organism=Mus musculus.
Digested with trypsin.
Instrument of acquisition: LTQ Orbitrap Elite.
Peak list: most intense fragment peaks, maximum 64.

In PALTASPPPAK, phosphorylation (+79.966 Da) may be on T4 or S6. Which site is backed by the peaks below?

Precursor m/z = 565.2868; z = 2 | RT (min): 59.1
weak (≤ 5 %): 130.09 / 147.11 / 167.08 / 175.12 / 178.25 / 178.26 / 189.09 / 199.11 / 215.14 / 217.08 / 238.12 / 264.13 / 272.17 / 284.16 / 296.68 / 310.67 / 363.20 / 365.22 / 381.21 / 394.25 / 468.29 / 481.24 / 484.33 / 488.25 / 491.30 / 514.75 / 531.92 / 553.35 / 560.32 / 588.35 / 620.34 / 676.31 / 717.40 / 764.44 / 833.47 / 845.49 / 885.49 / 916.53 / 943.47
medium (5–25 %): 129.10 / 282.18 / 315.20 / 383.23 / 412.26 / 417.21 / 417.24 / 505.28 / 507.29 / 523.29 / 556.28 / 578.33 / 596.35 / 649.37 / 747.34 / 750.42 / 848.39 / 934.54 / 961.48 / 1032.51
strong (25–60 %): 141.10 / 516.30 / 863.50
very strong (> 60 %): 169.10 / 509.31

A fit to b4 at 383.23, y6 at 676.31 and y7 at 747.34 is obtained with S6 and not with T4. Result: site S6, PALTAS[Phospho]PPPAK.

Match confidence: 0.99
Marked peaks: y1-H2O 129.10, y1-NH3 130.09, a2 141.10, y1 147.11, b2 169.10, internal-LT 215.14, b3 282.18, y3 315.20, internal-PPPA 363.20, b4-H2O 365.22, b4 383.23, y4-H2O 394.25, y4 412.26, y9(2+) 481.24, y5 509.31, prec-H3PO4(2+) 516.30, b6-H3PO4 523.29, prec-H2O(2+) 556.28, y6-H3PO4 578.33, b7-H3PO4 620.34, y7-H3PO4 649.37, y6 676.31, b8-H3PO4 717.40, y7 747.34, y8-H3PO4 750.42, y8 848.39, y9-H3PO4 863.50, b10-H3PO4 885.49, y10-H3PO4 934.54, y9-H2O 943.47, y9 961.48, y10 1032.51